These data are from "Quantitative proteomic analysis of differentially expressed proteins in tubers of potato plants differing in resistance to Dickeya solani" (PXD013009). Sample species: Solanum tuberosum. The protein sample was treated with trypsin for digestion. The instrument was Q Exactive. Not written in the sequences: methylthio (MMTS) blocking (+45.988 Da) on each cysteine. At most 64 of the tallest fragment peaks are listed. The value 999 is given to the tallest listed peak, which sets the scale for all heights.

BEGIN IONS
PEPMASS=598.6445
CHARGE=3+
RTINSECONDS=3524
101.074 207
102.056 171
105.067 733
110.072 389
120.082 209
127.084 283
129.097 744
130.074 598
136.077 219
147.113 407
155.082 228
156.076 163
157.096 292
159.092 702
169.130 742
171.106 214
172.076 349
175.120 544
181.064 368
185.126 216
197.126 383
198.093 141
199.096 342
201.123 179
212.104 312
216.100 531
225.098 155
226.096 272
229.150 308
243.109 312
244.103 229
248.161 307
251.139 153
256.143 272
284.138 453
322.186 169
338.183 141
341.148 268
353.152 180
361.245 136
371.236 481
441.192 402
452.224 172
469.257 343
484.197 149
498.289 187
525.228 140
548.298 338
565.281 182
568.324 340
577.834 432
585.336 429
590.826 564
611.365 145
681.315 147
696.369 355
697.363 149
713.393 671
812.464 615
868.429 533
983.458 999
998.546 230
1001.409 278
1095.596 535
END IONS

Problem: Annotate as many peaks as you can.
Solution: E immonium = 102.056, H immonium = 110.072, y1 = 147.113, b2 = 157.096, W immonium = 159.092, y2 = 248.161, int. SHI = 338.183, int. PNE = 341.148, y3 = 361.245, int. VQSH = 452.224, y9²⁺ = 548.298, y5 = 585.336, b7-H2O = 681.315, y6-NH3 = 696.369, y6 = 713.393, y7 = 812.464, y8 = 998.546, y9 = 1095.596

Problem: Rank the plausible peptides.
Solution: VGPNETTPWVQSHITK (0.99)